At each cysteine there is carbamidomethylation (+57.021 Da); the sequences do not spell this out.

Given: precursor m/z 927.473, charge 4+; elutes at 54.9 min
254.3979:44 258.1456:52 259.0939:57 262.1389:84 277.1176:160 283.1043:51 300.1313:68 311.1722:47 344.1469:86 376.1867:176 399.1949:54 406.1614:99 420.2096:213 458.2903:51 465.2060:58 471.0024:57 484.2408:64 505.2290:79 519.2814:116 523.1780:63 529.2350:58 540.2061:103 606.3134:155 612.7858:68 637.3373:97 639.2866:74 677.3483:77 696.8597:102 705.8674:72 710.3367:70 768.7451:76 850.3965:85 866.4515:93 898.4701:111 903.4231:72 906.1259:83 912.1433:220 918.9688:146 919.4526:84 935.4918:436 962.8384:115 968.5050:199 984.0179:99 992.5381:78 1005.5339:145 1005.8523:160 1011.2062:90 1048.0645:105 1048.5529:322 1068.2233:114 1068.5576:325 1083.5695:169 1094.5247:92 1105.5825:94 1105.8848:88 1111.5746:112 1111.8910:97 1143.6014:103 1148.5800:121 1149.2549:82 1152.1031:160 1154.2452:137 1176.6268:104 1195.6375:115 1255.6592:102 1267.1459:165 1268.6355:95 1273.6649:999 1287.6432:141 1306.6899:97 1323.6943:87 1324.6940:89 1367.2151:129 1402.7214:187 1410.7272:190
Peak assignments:
262.14,y2+ +DK
420.21,y4+ +GT
519.28,y5+ +V
606.31,y6+ +S
677.35,y7+ +A
1176.63,y12+
1273.66,y13+ +P
637.34,y13++
1410.73,y14+ +H
705.87,y14++
984.02,y20++
1048.06,y22++ +GA
1083.57,y23++ +A
1152.10,y24++ +H
1267.15,y26++ +TE
1323.69,y27++ +L
1367.22,y28++ +S
1402.72,y29++ +A
935.49,y29+++
968.51,y30+++ +V
1011.21,y31+++ +Q
1068.22,y33+++ +GN
1154.25,y35+++ +EE
376.19,b3+ +VFE
505.23,b4+ +E
903.42,b8+
1149.25,b35+++
1255.66,y13-H2O+
696.86,y14-H2O++
1143.60,y24-NH3++
258.15,internal-VAS
259.09,internal-EE
277.12,internal-FE
300.13,internal-GNQ
406.16,internal-FEE
484.24,internal-PSGEI
1068.56,y33+++ 13C
Assignment: VFEEGNQVASLTEHAGAATALSLHPSGEILASVGTDK
Posterior probability: 0.99
Lower-ranked matches: none
Modified residues: none | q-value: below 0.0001 | Source protein: Pre-mRNA-processing factor 19 (FG02706.1, I1RG57) | Organism: Gibberella zeae | Order not fixed by the main ion series: V1-F2, G5-N6, T12-E13, G16-A17, A18-L23, S26-L30, G34-T35, D36-K37

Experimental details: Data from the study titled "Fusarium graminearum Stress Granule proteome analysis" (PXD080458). Derived from Fusarium graminearum. Peptides were generated by digestion with trypsin. The instrument in this experiment was Q Exactive.